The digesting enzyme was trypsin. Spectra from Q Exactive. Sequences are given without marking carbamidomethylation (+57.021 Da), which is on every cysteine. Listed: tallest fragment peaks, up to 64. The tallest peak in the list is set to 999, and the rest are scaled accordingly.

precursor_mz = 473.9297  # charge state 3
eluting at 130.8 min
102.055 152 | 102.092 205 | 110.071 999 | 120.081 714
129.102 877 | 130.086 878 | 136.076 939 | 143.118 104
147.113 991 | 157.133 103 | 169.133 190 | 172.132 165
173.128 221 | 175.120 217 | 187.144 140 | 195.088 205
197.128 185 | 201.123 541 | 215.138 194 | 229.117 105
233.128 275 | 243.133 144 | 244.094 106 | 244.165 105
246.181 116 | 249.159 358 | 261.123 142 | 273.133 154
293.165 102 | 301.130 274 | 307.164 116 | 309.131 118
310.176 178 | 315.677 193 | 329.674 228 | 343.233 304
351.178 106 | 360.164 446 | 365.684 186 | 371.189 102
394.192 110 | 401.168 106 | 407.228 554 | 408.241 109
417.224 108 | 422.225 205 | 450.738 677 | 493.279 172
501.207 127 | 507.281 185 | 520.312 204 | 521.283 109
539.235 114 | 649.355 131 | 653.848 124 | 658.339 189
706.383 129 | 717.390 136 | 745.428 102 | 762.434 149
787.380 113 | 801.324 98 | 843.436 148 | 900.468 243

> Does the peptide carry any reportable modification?
The answer is no.

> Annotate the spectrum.
102.055,Imm-E
110.071,Imm-H
129.102,y1-H2O
130.086,y1-NH3
136.076,Imm-Y
143.118,a2
147.113,y1
195.088,int GH
215.138,int LE-CO
233.128,int PY-CO
243.133,int LE
261.123,int PY
309.131,int GHN
310.176,y2
329.674,b6²⁺
351.178,int HNV
407.228,y3
417.224,y10³⁺
450.738,b8²⁺
493.279,int HLEL
507.281,b9²⁺
520.312,y4
521.283,b5
649.355,y5
653.848,y11²⁺
658.339,b6
762.434,y6
900.468,b8

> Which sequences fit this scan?
LGHNVHLELPYK (high, 99%)